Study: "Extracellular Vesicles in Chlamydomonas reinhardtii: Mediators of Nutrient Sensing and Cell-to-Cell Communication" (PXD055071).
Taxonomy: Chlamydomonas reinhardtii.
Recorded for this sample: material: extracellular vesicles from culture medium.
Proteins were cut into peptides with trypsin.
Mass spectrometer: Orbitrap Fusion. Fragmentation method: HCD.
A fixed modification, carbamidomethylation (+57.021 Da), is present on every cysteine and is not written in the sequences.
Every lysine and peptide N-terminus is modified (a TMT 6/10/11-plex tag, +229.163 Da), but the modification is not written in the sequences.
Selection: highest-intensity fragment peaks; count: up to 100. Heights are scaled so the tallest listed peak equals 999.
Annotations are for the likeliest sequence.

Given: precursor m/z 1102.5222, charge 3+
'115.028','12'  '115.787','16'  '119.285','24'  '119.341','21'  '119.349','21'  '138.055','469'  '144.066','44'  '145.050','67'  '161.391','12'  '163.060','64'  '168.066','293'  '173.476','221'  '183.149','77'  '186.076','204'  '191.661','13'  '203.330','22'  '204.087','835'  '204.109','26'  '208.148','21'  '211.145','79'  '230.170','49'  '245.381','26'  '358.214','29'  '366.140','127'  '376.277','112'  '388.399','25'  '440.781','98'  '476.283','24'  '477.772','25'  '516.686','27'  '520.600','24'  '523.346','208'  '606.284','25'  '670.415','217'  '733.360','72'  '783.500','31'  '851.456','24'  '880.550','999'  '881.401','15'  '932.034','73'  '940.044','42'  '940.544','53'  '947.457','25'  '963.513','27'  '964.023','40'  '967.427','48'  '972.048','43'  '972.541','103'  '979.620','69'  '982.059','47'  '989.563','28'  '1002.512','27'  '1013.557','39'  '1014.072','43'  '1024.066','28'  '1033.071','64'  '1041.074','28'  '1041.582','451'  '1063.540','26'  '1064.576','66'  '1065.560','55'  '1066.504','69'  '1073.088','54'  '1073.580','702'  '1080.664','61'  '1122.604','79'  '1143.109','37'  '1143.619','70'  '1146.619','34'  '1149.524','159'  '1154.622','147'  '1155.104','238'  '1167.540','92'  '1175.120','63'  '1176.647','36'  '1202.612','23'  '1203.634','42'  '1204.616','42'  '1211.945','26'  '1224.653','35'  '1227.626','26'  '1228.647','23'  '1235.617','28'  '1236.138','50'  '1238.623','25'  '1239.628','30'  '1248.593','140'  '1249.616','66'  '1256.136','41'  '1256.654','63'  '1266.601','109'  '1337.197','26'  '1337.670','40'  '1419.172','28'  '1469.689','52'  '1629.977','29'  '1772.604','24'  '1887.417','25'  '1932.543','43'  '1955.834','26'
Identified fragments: [(880.550, "y5"), (204.087, "HexNAc"), (1073.580, "Y1++"), (138.055, "HexNAc fragment"), (168.066, "HexNAc-2H2O"), (670.415, "y3"), (523.346, "y2"), (186.076, "HexNAc-H2O"), (366.140, "HexHexNAc"), (376.277, "y1"), (440.781, "y5++"), (211.145, "internal PL"), (183.149, "internal PL-CO"), (979.620, "y6"), (1175.120, "Y2++"), (1256.654, "b10-NH3"), (1080.664, "y7"), (230.170, "tag ion"), (144.066, "HexNAc fragment"), (972.048, "Y0++"), (1256.136, "Y3++"), (1146.619, "Y1+Fuc++"), (783.500, "y4"), (358.214, "internal PLF"), (1063.540, "b8")]
Rank 1: AN[Glycan:HexNAc2Hex5Fuc1]DSM[Oxidation]VTVPLFFK
Assignment confidence: 0.90
Other candidates: none found
Mods: an N-glycan of composition HexNAc2Hex5Fuc1 on N2 and oxidation on M5
Mass error: +0.0 ppm
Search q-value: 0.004
Taxon: Chlamydomonas reinhardtii
Neutral mass: 3304.545 Da